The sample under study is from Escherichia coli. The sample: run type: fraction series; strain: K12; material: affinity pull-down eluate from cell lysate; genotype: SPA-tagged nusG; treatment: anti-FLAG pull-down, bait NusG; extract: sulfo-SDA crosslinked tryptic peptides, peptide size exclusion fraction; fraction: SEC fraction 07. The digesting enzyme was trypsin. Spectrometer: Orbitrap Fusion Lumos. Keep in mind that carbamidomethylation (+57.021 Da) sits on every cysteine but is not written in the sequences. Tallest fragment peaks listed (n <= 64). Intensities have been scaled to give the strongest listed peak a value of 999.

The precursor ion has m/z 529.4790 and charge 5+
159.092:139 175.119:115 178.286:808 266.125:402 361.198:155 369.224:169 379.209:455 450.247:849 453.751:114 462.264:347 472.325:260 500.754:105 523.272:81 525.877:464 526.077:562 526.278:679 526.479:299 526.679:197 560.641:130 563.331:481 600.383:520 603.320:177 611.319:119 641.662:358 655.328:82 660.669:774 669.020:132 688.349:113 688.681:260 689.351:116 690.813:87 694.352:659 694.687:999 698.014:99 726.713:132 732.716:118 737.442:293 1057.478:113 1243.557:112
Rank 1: HQLALTGDEDRLELEWHQALLR [secure]
Modifications: none
Chemical formula: C116H183N35O36
Monoisotopic mass: 2642.3565 Da
Precursor error: +0.8 ppm
Bonds covered: 12 of 21
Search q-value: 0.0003
Protein match: Aspartate--ammonia ligase (asnA, P00963)
Protein positions: 263-284
Species: Escherichia coli
Neutral mass: 2642.359 Da
Peak identities:
y1 175.119
y4 472.325
y5 600.383
y6 737.442
y6^2 369.224
y7^2 462.264
y14^3 603.320
y15^3 641.662
y16^3 660.669
y17^3 694.352
b2 266.125
b3 379.209
b4 450.247
b5 563.331
y7-NH3^2 453.751
prec-H2O^5 525.877
prec-NH3^5 526.077
imm W 159.092
prec-NH3^5 M+1 526.278
prec-NH3^5 M+2 526.479
prec-NH3^5 M+3 526.679
y17^3 M+1 694.687